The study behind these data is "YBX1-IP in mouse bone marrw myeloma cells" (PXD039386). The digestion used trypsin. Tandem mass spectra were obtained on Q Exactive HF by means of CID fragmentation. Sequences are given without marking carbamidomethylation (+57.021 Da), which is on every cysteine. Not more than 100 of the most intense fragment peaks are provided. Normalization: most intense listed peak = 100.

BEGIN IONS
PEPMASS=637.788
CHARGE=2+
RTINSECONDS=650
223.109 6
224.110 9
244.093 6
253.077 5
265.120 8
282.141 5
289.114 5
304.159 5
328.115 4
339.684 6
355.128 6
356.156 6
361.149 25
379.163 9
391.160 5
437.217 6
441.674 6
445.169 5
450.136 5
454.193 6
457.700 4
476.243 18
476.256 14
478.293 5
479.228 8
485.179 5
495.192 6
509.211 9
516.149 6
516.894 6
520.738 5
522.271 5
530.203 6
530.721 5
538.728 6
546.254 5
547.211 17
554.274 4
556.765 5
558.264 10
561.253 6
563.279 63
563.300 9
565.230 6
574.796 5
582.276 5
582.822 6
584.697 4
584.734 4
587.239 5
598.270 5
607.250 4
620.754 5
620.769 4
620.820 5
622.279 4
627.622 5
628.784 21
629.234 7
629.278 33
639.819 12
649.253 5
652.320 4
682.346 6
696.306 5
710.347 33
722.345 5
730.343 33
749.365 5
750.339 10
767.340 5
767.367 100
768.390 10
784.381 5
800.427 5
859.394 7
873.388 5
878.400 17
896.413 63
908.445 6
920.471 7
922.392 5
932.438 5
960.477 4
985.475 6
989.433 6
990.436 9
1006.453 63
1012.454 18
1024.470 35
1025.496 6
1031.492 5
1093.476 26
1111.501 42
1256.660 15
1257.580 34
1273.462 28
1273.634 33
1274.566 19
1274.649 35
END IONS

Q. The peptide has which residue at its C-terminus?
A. Lysine, symbol K.

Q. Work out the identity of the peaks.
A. 223.109 is a(2) | 282.141 is y(6)++ | 289.114 is internal-SGSG | 361.149 is b(3)-H2O | 379.163 is b(3) | 476.243 is y(5) | 546.254 is y(6)-NH3 | 547.211 is b(5)-H2O | 563.279 is y(6) | 565.230 is b(5) | 628.784 is prec-H2O++ | 629.278 is prec-NH3++ | 710.347 is y(7) | 749.365 is y(8)-H2O | 750.339 is y(8)-NH3 | 767.367 is y(8) | 878.400 is y(9)-H2O | 896.413 is y(9) | 1006.453 is y(10)-H2O | 1024.470 is y(10) | 1111.501 is y(11) | 1274.566 is prec

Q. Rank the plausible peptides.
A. YSQEGFSGSGQK
Est. probability: 0.99
Other contenders: none found